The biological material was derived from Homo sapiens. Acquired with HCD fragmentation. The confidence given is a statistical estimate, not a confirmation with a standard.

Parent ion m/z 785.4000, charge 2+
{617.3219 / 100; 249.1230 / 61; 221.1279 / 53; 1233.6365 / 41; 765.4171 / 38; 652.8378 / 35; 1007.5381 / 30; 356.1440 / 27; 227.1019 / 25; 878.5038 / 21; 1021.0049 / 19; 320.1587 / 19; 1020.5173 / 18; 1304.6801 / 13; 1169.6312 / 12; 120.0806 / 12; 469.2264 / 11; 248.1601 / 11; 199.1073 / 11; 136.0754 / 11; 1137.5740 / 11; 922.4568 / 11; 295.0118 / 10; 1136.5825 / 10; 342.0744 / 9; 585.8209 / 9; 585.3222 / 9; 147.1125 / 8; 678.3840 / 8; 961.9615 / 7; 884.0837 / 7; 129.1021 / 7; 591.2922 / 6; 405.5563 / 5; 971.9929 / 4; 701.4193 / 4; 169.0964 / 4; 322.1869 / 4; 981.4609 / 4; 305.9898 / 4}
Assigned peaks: y1 +K (147.1125), y2 +T (248.1601), y6 (678.3840), y7 +S (765.4171), y8 +I (878.5038), y9 +E (1007.5381), y10 +E (1136.5825), y11 +P (1233.6365), y11^2 (617.3219), y1-H2O (129.1021), internal-PEE (356.1440), internal-PEEI (469.2264), imm(F) (120.0806)
Likeliest peptide: (ac)-FFPEEISSMVLTK, 0.99
Formula: C73H112N14O22S | Calculated monoisotopic mass: 1568.7796 Da | Protein match: Heat shock-related 70 kDa protein 2 (HSPA2, P54652) | Position in protein: 115-127 | Species: Homo sapiens | Measured neutral mass: 1568.785 Da